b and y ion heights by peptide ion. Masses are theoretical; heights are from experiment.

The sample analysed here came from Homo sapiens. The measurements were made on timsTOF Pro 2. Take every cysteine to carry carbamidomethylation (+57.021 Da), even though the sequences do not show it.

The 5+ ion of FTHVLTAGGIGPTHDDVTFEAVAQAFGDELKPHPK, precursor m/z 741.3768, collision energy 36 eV
243.129:47 b4++;
244.166:87 y2;
381.224:91 y3;
386.182:51 b3;
478.277:34 y4;
485.251:55 b4;
499.277:51 b10++;
527.788:80 b11++;
584.311:50 y10++;
598.335:46 b5;
606.372:40 y5;
619.830:84 y11++;
683.859:70 y12++;
699.382:33 b6;
719.378:91 y13++;
719.456:33 y6;
768.912:63 y14++;
770.420:59 b7;
804.431:53 y15++;
810.394:76 b16++;
827.441:32 b8;
848.499:29 y7;
859.928:96 b17++;
868.952:52 y16++;
884.462:55 b9;
910.452:100 b18++;
963.526:40 y8;
983.987:62 b19++;
997.547:39 b10;
1020.547:26 y9;
1048.508:83 b20++;
1054.568:41 b11;
1084.026:78 b21++;
1167.616:14 y10;
1238.653:69 y11;
1252.668:45 b13

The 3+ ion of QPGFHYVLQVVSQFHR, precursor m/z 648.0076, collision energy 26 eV
312.178:73 y2;
436.741:58 y7++;
535.775:51 b9++;
557.312:68 y9++;
587.305:51 y4;
634.843:61 b11++;
674.337:100 y5;
678.359:58 b12++;
773.405:73 y6;
858.952:26 y14++;
872.474:17 y7;
884.452:39 b15++;
1000.532:32 y8

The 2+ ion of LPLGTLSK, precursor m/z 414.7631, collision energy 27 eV
234.145:32 y2;
448.277:29 y4;
482.297:53 b5;
505.298:23 y5;
595.381:26 b6;
618.382:100 y6;
715.435:59 y7

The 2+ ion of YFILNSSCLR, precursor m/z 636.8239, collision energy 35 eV
311.139:60 b2;
424.223:35 b3;
448.234:31 y3;
535.266:31 y4;
622.298:17 y5;
736.341:63 y6;
738.382:34 b6;
849.425:71 y7;
962.509:100 y8;
1109.577:25 y9

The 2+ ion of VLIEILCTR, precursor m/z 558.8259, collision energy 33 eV
213.160:12 b2;
326.244:9 b3;
436.197:39 y3;
455.286:14 b4;
549.281:37 y4;
568.370:5 b5;
662.365:51 y5;
791.408:100 y6;
904.492:51 y7;
1017.576:22 y8

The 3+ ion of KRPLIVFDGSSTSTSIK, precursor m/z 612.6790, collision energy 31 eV
354.250:61 b6++;
427.784:26 b7++;
448.277:50 y4;
485.298:67 b8++;
495.340:84 b4;
513.808:58 b9++;
535.309:44 y5;
557.324:53 b10++;
608.424:100 b5;
636.356:92 y6;
707.493:67 b6;
723.388:40 y7;
745.404:39 b14++;
810.420:17 y8;
854.561:62 b7;
867.442:63 y9;
982.469:99 y10;
1026.609:42 b9;
1129.537:38 y11;
1228.606:21 y12

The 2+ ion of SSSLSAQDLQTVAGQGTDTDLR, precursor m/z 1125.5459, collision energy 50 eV
504.278:63 y4;
619.305:77 y5;
720.352:64 y6;
776.342:57 b8;
777.374:6 y7;
889.426:80 b9;
962.454:20 y9;
1017.485:7 b10;
1033.491:100 y10;
1118.532:32 b11;
1132.559:32 y11;
1217.601:48 b12;
1233.607:87 y12;
1288.638:46 b13;
1361.666:35 y13;
1589.777:30 y15